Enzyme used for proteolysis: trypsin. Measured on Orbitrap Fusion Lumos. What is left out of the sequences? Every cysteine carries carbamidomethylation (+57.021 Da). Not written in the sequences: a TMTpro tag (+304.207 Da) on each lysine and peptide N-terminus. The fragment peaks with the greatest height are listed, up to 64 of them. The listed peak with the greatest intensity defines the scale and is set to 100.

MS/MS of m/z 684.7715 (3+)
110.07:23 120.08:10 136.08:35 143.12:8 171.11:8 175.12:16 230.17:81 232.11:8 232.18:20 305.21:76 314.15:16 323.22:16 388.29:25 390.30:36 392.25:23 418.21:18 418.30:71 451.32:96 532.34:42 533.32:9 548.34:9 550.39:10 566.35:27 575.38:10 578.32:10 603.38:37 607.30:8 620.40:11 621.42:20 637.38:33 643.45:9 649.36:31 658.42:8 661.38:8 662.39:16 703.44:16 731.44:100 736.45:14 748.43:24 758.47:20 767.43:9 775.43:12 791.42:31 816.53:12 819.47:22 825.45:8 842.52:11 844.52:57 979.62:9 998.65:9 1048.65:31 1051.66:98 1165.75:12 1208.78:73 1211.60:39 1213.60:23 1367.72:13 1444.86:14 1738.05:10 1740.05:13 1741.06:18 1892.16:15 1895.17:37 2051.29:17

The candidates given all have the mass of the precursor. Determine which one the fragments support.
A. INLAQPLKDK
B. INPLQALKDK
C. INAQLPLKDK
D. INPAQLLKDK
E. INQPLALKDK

C, which is INAQLPLKDK. Ion matches (b and y): 7 for A, 5 for B, 9 for C, 5 for D and 5 for E.

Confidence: firm
Assignments: 451.32: y1; 566.35: y2; 998.65: y3; 1208.78: y5; 418.30: b1; 532.34: b2; 603.38: b3; 731.44: b4; 844.52: b5; 548.34: y2-H2O; 390.30: a1; 575.38: a3; 703.44: a4; 816.53: a5; 314.15: NAQ internal; 643.45: PLK internal; 758.47: PLKD internal; 305.21: tag ion